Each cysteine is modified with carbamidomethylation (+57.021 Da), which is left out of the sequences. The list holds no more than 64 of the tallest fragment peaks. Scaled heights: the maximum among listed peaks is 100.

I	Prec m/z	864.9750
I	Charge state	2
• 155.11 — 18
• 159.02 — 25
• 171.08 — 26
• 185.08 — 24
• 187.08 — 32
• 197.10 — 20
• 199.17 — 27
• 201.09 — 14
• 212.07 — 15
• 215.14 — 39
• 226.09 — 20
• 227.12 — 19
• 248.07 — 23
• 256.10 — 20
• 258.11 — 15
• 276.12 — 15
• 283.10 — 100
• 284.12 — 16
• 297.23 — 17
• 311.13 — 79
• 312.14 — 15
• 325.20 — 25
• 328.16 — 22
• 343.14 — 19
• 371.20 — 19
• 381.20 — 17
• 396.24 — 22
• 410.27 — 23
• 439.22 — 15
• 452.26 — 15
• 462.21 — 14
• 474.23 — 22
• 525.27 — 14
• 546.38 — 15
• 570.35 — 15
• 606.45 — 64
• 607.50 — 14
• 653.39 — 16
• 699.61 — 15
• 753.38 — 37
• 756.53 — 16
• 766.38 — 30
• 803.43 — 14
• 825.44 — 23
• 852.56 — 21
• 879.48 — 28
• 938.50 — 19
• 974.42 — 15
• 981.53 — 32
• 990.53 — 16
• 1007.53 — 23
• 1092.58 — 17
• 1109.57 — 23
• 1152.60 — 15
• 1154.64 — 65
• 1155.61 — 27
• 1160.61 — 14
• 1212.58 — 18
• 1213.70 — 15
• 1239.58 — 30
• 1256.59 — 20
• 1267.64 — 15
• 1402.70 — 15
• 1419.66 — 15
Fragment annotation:
155.11: y1
187.08: a2
197.10: b2-H2O
215.14: b2
325.20: y3
396.24: y4
462.21: b4
525.27: y5
653.39: y6
766.38: y7
879.48: y8
990.53: y9-NH3
1007.53: y9
1154.64: y10
1155.61: y10 isotope
1267.64: y11
Peptide: ITSCIFQLLQEAGIK(+8) (99%)
Calculated monoisotopic mass: 1727.9371 Da
Precursor error: -1.0 ppm
Share of listed intensity explained: 27%
Bond coverage: 11 of 14
Protein match: Bifunctional phosphoribosylaminoimidazole carboxylase/phosphoribosylaminoimidazole succinocarboxamide synthetase (PAICS, P22234)
Residues: 60-74
Taxon: Homo sapiens
Observed mass: 1727.935 Da
Order taken from the database: I1-T2, S3-C4, G13-I14

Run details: Sample origin: Homo sapiens. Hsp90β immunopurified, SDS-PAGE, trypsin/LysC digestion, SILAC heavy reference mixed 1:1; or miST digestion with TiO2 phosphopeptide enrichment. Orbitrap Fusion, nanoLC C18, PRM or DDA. The measurements were made on Orbitrap Fusion. The fragment scans are low resolution (about ±0.5 m/z).